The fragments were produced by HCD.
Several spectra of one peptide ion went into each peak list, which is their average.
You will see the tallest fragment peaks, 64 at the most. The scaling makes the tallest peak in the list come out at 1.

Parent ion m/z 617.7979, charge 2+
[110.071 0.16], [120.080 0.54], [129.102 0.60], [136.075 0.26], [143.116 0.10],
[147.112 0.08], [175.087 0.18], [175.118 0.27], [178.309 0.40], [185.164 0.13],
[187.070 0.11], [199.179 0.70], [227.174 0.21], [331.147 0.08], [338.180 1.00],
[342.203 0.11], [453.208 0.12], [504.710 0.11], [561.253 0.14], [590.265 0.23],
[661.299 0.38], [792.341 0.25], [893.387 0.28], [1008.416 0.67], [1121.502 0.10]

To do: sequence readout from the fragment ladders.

Precursor at m/z 617.7979 and 2+, hence neutral mass 1233.581 Da.

y series, read from the C-terminus, beginning at water plus a proton (19.018):
y1 175.118: +156.100 = R
y2 338.180: +163.062 = Y
y3 453.208: +115.028 = D
y4 590.265: +137.057 = H
y5 661.299: +71.034 = A
y6 792.341: +131.042 = M
y7 893.387: +101.046 = T
y8 1008.416: +115.029 = D
y9 1121.502: +113.086 = L/I
Interval from the last y ion to the full peptide (MH+): 113.09 = L/I

Stepping through the b ions from the N-terminus, beginning from a proton (1.007):
b2 227.174: +226.167 = a gap consistent with L/I + L/I
b3 342.203: +115.029 = D

The peptide matched here is LLDTMAHDYR; its mass is calculated as 1233.581 Da. Note that the steps do not separate L from I.

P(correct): 99%
Ions assigned: Imm-H (110.07) | Imm-Y (136.08) | y1 (175.12) | a2 (199.18) | b2 (227.17) | y2 (338.18) | b3 (342.20) | y3 (453.21) | y8^2+ (504.71) | y9^2+ (561.25) | y4 (590.27) | y5 (661.30) | y6 (792.34) | y7 (893.39) | y8 (1008.42) | y9 (1121.50)